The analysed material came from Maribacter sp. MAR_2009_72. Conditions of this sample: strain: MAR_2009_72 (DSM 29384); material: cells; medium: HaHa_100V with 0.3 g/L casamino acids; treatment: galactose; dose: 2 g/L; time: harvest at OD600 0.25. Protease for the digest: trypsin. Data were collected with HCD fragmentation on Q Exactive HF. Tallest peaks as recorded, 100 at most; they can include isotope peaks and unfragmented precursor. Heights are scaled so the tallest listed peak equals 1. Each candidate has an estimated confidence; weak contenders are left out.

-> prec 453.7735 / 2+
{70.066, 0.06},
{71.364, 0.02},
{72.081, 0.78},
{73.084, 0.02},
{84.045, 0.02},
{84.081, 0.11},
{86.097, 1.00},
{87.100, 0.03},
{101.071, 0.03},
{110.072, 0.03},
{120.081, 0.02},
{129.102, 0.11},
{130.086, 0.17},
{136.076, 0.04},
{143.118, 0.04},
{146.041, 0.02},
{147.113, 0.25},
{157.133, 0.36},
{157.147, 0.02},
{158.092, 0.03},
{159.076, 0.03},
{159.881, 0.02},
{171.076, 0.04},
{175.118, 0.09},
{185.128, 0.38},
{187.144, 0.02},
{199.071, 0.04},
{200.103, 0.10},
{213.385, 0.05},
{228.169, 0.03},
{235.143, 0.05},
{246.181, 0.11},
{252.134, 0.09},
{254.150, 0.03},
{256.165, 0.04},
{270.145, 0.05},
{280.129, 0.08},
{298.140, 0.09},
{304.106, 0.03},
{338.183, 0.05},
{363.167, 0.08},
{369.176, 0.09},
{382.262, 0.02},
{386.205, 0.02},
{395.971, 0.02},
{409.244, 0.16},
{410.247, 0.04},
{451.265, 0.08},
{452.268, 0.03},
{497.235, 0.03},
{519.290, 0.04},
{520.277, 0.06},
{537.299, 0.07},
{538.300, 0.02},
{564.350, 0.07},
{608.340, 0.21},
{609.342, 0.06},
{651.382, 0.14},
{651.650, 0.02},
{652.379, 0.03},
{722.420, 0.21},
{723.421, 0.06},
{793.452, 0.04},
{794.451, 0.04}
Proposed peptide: LAASLLYR [0.99]
Modified residues: none
Precursor error: -1.1 ppm
Bonds covered: 7 of 7
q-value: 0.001
Peptide ends: one end was not made by the enzyme
Order taken from the database: none
Annotated peaks:
86.097,imm L/I
87.100,imm L/I iso1
136.076,imm Y
157.133,a2+
158.092,y1-NH3+
159.076,int. AS
175.118,y1+
185.128,b2+
228.169,a3+
256.165,b3+
338.183,y2+
451.265,y3+
452.268,y3+ iso1
564.350,y4+
651.382,y5+
722.420,y6+
723.421,y6+ iso1
793.452,y7+
794.451,y7+ iso1